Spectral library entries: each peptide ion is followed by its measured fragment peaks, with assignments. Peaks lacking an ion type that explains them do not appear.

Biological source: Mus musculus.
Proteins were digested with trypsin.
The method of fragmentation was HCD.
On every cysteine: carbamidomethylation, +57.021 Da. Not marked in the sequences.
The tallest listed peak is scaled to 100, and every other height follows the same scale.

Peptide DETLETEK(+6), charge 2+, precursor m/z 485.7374
mz=102.055; relInt=25.7; id=imm. E
mz=135.122; relInt=29.1; id=y1-H2O
mz=136.107; relInt=22.9; id=y1-NH3
mz=153.133; relInt=33.8; id=y1
mz=187.144; relInt=25.9; id=internal TL-CO
mz=197.129; relInt=7.2; id=internal TL-H2O
mz=203.103; relInt=6.6; id=internal ET-CO
mz=213.087; relInt=11.4; id=internal ET-H2O
mz=215.139; relInt=19.6; id=internal TL
mz=217.082; relInt=100.0; id=a2
mz=225.124; relInt=1.2; id=internal LE-H2O
mz=231.098; relInt=9.6; id=internal ET
mz=243.134; relInt=6.8; id=internal LE
mz=245.077; relInt=42.1; id=b2
mz=264.165; relInt=13.0; id=y2-H2O
mz=282.176; relInt=14.4; id=y2
mz=318.132; relInt=1.4; id=a3
mz=326.171; relInt=5.4; id=internal ETL-H2O
mz=328.114; relInt=8.9; id=b3-H2O
mz=344.181; relInt=9.2; id=internal ETL
mz=346.124; relInt=5.9; id=b3
mz=365.212; relInt=4.1; id=y3-H2O
mz=383.223; relInt=39.2; id=y3
mz=445.228; relInt=5.3; id=internal TLET
mz=459.214; relInt=1.2; id=b4
mz=473.224; relInt=1.6; id=internal ETLE
mz=494.256; relInt=16.3; id=y4-H2O
mz=512.267; relInt=30.3; id=y4
mz=607.339; relInt=2.2; id=y5-H2O
mz=625.350; relInt=26.7; id=y5
mz=708.385; relInt=5.6; id=y6-H2O
mz=726.398; relInt=40.9; id=y6
mz=837.427; relInt=2.0; id=y7-H2O
Reliability: firm, 99%

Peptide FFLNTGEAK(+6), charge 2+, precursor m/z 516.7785
mz=84.045; relInt=1.5; id=imm. E-H2O
mz=86.097; relInt=22.5; id=imm. L/I
mz=102.056; relInt=2.0; id=imm. E
mz=120.081; relInt=100.0; id=imm. F
mz=135.123; relInt=6.1; id=y1-H2O
mz=136.107; relInt=3.2; id=y1-NH3
mz=153.133; relInt=6.3; id=y1
mz=159.078; relInt=1.6; id=internal TG
mz=187.072; relInt=1.6; id=internal GE
mz=206.160; relInt=2.1; id=y2-H2O
mz=216.098; relInt=3.1; id=internal NT
mz=224.171; relInt=8.6; id=y2
mz=228.134; relInt=2.8; id=internal LN
mz=267.150; relInt=33.5; id=a2
mz=288.120; relInt=1.8; id=internal TGE
mz=295.145; relInt=6.3; id=b2
mz=335.203; relInt=1.6; id=y3-H2O
mz=402.164; relInt=2.0; id=internal NTGE
mz=410.236; relInt=4.9; id=y4
mz=511.284; relInt=7.1; id=y5
mz=607.312; relInt=1.6; id=y6-H2O
mz=608.302; relInt=2.4; id=y6-NH3
mz=625.326; relInt=7.1; id=y6
mz=738.412; relInt=10.1; id=y7
mz=885.475; relInt=1.8; id=y8
Reliability: firm, 99%

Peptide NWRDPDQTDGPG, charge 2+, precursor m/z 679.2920
mz=101.071; relInt=4.0; id=imm. Q
mz=112.087; relInt=2.5; id=imm. R-NH3
mz=155.081; relInt=22.7; id=y2-H2O
mz=159.092; relInt=3.8; id=imm. W
mz=173.092; relInt=100.0; id=y2
mz=185.092; relInt=2.2; id=internal DP-CO
mz=212.103; relInt=4.3; id=y3-H2O
mz=213.087; relInt=3.2; id=internal DP
mz=230.114; relInt=36.7; id=y3
mz=273.135; relInt=9.1; id=a2
mz=284.102; relInt=2.3; id=b2-NH3
mz=327.130; relInt=3.0; id=y4-H2O
mz=341.145; relInt=4.3; id=internal PDQ
mz=428.177; relInt=7.1; id=y5-H2O
mz=429.232; relInt=2.9; id=a3
mz=457.230; relInt=4.6; id=b3
mz=555.234; relInt=2.3; id=b4-NH3
mz=572.257; relInt=20.2; id=b4
mz=767.309; relInt=4.3; id=b6-NH3
mz=784.336; relInt=29.7; id=b6
mz=895.367; relInt=2.8; id=b7-NH3
mz=912.395; relInt=9.8; id=b7
mz=985.448; relInt=3.7; id=a8
mz=1013.451; relInt=4.2; id=b8
mz=1111.441; relInt=2.7; id=b9-NH3
mz=1128.464; relInt=15.6; id=b9
mz=1185.487; relInt=10.6; id=b10
Reliability: firm, 99%

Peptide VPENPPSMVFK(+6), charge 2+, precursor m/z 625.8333
mz=102.055; relInt=7.4; id=imm. E
mz=104.053; relInt=7.2; id=imm. M
mz=120.081; relInt=26.0; id=imm. F
mz=135.122; relInt=27.6; id=y1-H2O
mz=136.106; relInt=20.2; id=y1-NH3
mz=153.133; relInt=33.8; id=y1
mz=169.134; relInt=28.4; id=a2
mz=185.092; relInt=2.0; id=internal PS
mz=197.129; relInt=19.1; id=b2
mz=199.108; relInt=47.7; id=internal PE-CO
mz=216.098; relInt=1.9; id=internal EN-CO
mz=226.082; relInt=4.9; id=internal EN-H2O
mz=227.103; relInt=58.3; id=internal PE
mz=244.093; relInt=7.6; id=internal EN
mz=282.144; relInt=7.4; id=internal PPS
mz=298.122; relInt=1.9; id=internal PSM-H2O
mz=300.202; relInt=22.4; id=y2
mz=308.160; relInt=4.6; id=b3-H2O
mz=316.133; relInt=6.9; id=internal PSM
mz=323.135; relInt=1.8; id=internal PEN-H2O
mz=326.172; relInt=8.5; id=b3
mz=341.146; relInt=46.7; id=internal PEN
mz=399.269; relInt=7.5; id=y3
mz=406.228; relInt=8.7; id=y7²⁺
mz=413.186; relInt=12.7; id=internal PPSM
mz=415.200; relInt=7.3; id=internal PSMV
mz=438.197; relInt=2.3; id=internal PENP
mz=440.214; relInt=8.4; id=b4
mz=512.253; relInt=23.2; id=internal PPSMV
mz=576.295; relInt=8.2; id=y10²⁺
mz=617.342; relInt=4.7; id=y5
mz=659.321; relInt=7.6; id=internal PPSMVF
mz=714.396; relInt=26.5; id=y6
mz=793.434; relInt=2.8; id=y7-H2O
mz=811.448; relInt=100.0; id=y7
mz=835.368; relInt=2.2; id=b8-NH3
mz=852.388; relInt=7.8; id=b8
mz=908.462; relInt=2.4; id=y8-NH3
mz=925.489; relInt=28.1; id=y8
mz=1036.520; relInt=5.3; id=y9-H2O
mz=1054.536; relInt=12.7; id=y9
Reliability: firm, 99%